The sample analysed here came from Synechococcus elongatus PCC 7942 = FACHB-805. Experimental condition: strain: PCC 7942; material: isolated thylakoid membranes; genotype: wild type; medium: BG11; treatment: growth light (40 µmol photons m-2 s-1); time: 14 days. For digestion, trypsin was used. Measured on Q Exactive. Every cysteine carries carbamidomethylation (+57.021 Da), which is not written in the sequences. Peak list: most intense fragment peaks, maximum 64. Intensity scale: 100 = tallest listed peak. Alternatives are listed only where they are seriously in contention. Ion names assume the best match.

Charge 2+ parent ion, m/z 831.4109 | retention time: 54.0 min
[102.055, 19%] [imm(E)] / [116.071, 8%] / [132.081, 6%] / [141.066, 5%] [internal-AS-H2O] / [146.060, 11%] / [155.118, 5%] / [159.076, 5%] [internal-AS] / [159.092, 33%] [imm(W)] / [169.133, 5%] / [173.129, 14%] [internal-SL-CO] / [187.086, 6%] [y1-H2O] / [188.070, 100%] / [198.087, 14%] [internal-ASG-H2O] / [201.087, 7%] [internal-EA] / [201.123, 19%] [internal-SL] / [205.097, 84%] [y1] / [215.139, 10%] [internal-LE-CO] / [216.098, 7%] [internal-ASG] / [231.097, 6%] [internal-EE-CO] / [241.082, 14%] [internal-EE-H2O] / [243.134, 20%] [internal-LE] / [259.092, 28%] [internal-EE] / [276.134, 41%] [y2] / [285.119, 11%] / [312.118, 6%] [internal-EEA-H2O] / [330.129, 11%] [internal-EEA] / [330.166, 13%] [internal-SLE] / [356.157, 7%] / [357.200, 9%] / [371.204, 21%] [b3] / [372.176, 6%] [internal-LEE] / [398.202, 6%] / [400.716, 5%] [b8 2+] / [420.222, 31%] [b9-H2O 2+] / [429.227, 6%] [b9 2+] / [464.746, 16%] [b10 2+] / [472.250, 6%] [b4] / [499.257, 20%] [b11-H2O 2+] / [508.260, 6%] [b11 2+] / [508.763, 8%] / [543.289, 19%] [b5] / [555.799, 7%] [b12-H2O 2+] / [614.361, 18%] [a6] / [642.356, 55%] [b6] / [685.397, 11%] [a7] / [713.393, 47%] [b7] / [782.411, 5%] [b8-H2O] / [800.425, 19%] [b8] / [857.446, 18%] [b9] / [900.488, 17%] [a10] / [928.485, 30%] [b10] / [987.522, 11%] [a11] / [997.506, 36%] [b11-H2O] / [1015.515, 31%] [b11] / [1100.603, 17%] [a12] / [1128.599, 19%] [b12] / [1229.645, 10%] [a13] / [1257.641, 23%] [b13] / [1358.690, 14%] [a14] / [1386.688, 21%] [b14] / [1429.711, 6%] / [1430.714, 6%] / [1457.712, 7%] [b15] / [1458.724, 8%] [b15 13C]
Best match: RVDTAVASGASLEEAW - 0.99
Calculated monoisotopic mass: 1660.8057 Da
Error: +1.0 ppm
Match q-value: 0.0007
Source protein: Photosystem II CP47 reaction center protein (psbB, P31094)
Residues: 287-302
Species: Synechococcus elongatus
Measured neutral mass: 1660.807 Da
Peptide ends: one end was not made by the enzyme
Residues whose order the peaks leave open: R1-D3